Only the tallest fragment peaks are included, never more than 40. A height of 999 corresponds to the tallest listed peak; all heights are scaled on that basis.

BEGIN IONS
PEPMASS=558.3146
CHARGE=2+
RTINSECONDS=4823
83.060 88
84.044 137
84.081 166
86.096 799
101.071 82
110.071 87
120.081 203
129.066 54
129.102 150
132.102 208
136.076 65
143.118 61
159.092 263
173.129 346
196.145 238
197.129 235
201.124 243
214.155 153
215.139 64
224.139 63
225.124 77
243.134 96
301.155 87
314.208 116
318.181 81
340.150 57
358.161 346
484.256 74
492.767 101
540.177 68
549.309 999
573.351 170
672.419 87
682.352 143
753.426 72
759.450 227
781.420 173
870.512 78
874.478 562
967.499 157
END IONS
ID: QLDSVRVWL
How sure: 99%
Chemical formula: C51H82N14O14
Theoretical neutral mass: 1114.6135 Da
Share of listed intensity explained: 62%
Cleavages seen: 6 of 8
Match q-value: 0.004
Residues the ladder does not order: Q1-L2, R6-V7
Assignments:
mz,ion
549.309,parent-H2O(2+)
86.096,imm L/I
874.478,y7
159.092,imm W
759.450,y6
132.102,y1
781.420,b7-NH3
573.351,y4
967.499,b8-NH3
214.155,a2
682.352,b6-NH3
84.044,imm Q-NH3
492.767,b8(2+)
672.419,y5
101.071,a1
318.181,y2
225.124,b2-NH3
484.256,b8-NH3(2+)
224.139,b2-H2O
340.150,b3-NH3

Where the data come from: Sample species: Homo sapiens. Experimental condition: run type: fraction series; strain: SK-N-MC expressing HLA-A*02:01; material: cells; health: Ewing sarcoma; treatment: interferon gamma; dose: 100 IU/mL; time: 24 h; extract: HLA class I peptides (bb7.2 immunoprecipitation); fraction: 1. Sample preparation did not include digestion with a protease. MS/MS on Orbitrap Fusion, fragmentation by HCD.